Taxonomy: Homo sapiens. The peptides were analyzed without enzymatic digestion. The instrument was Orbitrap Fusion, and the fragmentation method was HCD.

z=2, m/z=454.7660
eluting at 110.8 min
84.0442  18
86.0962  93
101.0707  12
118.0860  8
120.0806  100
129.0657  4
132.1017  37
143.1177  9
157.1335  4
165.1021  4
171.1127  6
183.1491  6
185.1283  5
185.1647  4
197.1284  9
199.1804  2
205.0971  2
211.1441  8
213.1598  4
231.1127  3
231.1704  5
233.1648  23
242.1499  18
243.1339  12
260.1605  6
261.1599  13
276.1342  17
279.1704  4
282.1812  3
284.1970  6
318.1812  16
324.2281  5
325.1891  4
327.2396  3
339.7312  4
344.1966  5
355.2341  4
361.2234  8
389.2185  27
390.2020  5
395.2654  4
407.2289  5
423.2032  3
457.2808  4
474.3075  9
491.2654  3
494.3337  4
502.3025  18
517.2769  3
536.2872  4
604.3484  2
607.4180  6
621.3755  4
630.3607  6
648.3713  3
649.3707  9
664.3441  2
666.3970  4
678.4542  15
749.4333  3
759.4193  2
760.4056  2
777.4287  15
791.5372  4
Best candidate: GLLAGFAFL 0.70; else GLLAFGAFL 0.20
The order of two neighbouring residues is in doubt.
Neutral mass: 907.517 Da
Annotation, assuming the first: 120.08 immonium F, 86.10 immonium L/I, 132.10 y1+, 242.15 int(LAG), 276.13 int(AGF), 777.43 b8+, 101.07 int(AG-CO), 143.12 a2+, 171.11 b2+, 630.36 b7+, 284.20 b3+, 185.13 int(LA), 355.23 b4+, 279.17 y2+, 157.13 int(LA-CO), 129.07 int(AG), 749.43 a8+, 423.20 int(GFAF), 327.24 a4+, 205.10 int(GF), 759.42 b8-H2O+
Probable second peptide in the scan: FLGAIFQL, charge 2, m/z 454.77; its peaks: 260.16 y2+, 261.16 b2+, 318.18 b3+, 389.22 b4+, 407.23 y3+, 502.30 b5+, 648.37 y6+, 649.37 b6+